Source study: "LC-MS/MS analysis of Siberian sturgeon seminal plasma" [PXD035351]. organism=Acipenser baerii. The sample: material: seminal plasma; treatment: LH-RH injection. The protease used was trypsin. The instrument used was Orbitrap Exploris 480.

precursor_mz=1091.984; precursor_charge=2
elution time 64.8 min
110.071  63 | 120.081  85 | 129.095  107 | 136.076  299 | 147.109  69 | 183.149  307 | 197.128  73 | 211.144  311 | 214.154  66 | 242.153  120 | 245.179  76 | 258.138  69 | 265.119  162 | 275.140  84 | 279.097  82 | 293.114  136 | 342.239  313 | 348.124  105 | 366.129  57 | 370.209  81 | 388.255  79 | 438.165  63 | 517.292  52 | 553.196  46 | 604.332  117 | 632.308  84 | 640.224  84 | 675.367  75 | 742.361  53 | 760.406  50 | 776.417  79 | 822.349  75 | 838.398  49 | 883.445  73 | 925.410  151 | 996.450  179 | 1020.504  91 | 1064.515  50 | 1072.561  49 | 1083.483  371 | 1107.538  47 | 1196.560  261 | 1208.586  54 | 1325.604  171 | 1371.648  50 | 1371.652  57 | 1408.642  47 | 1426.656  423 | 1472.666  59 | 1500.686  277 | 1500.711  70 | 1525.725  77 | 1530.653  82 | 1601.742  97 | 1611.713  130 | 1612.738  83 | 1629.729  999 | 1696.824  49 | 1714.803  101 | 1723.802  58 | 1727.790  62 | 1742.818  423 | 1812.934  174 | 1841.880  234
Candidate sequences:
* EYYDSVTELSAC(+45.99)TASELQK (confidence 0.99)
Theoretical neutral mass: 2181.9446 Da
Bonds covered: 15 of 18
Observed mass: 2181.953 Da
Marked peaks:
y13	1426.656
y10	1083.483
imm Y	136.076
y11	1196.560
y9	996.450
y12	1325.604
a2	265.119
y8	925.410
b2	293.114
y5	604.332
b5-H2O	640.224
y15	1612.738
y7	776.417
y3	388.255
y14	1525.725
y6	675.367
b3-H2O	438.165
y16	1727.790
YDS internal	366.129
y4	517.292
y13-H2O	1408.642
b4-H2O	553.196